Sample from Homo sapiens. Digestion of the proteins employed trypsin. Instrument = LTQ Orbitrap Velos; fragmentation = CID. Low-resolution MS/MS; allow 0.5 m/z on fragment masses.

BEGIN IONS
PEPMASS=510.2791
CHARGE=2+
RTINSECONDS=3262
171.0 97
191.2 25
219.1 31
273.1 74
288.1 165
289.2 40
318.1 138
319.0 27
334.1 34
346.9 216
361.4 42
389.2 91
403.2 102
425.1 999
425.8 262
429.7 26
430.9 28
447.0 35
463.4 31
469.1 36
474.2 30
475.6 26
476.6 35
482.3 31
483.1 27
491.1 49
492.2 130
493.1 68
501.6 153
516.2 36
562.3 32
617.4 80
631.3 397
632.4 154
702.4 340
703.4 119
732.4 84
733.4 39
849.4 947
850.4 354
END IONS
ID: AVFADLDLR
Conf.: high
Other contenders: nothing close
Modified residues: none
Cleavages seen: 6 of 8
Observed mass: 1018.544 Da
Annotation:
y7²⁺	425.1
y7	849.4
y5	631.3
y7 isotope	850.4
y6	702.4
y2	288.1
y5 isotope	632.4
b3	318.1
y6 isotope	703.4
y3	403.2
b2	171.0
b4	389.2
b7	732.4
b6	617.4
b7 isotope	733.4
y4	516.2